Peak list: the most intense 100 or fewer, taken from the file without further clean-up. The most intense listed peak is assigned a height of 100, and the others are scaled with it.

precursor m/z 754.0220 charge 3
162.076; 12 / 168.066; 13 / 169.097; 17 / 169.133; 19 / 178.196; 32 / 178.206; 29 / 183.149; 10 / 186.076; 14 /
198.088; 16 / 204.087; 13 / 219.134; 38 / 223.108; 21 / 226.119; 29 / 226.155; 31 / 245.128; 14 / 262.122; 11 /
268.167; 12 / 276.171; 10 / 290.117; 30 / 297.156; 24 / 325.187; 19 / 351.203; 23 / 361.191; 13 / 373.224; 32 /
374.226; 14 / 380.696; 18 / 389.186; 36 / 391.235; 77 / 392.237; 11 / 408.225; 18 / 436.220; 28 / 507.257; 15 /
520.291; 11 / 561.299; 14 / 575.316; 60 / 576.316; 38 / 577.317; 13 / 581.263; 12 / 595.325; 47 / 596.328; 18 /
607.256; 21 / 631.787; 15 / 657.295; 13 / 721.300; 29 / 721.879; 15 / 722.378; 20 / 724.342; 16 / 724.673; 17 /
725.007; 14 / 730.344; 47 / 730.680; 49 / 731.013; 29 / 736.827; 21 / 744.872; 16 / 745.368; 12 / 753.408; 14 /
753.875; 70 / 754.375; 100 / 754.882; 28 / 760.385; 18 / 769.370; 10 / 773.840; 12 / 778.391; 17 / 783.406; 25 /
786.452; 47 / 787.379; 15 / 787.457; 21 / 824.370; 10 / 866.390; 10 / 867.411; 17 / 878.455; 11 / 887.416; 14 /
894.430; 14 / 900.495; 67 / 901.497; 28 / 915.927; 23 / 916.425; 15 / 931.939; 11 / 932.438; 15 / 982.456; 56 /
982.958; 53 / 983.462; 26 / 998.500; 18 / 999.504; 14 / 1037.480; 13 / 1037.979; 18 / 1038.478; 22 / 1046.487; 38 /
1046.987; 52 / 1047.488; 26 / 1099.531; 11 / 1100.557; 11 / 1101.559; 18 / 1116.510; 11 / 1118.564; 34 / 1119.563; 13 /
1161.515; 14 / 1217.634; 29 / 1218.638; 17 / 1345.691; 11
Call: APQTESRDFETSQSTPFKFG
Reliability: 99%
Alternatives: nothing close
Modifications: none | Chemical formula: C99H146N26O35 | Calculated mass: 2259.0444 Da | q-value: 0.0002 | Organism: Physcomitrium patens
Matched peaks:
982.456  y17 2+
982.958  y17 2+ isotope
1046.987  y18 2+ isotope
730.680  y19 3+ isotope
730.344  y19 3+
595.325  y5
1046.487  y18 2+
373.224  internal PFK
731.013  y19 3+ 2nd isotope
983.462  y17 2+ 2nd isotope
1047.488  y18 2+ 2nd isotope
783.406  y7
297.156  b3
351.203  y3
1038.478  y18-NH3 2+ isotope
223.108  y2
998.500  y9
1037.979  y18-NH3 2+
596.328  y5 isotope
169.097  b2
867.411  y15 2+
631.787  b11 2+
932.438  y16 2+ isotope
999.504  y9 isotope
1161.515  b10
374.226  internal PFK isotope
894.430  y8-NH3
1037.480  y18-H2O 2+
773.840  b14-H2O 2+
581.263  b10 2+
931.939  y16 2+
520.291  internal PFKF
824.370  b15-H2O 2+

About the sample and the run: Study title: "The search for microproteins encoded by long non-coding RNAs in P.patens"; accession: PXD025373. The sample was prepared from Physcomitrium patens. Sample conditions: material: gametophore; extract: endogenous peptides. Peptides analyzed as is, no protease digest. These are HCD spectra acquired on Q Exactive HF.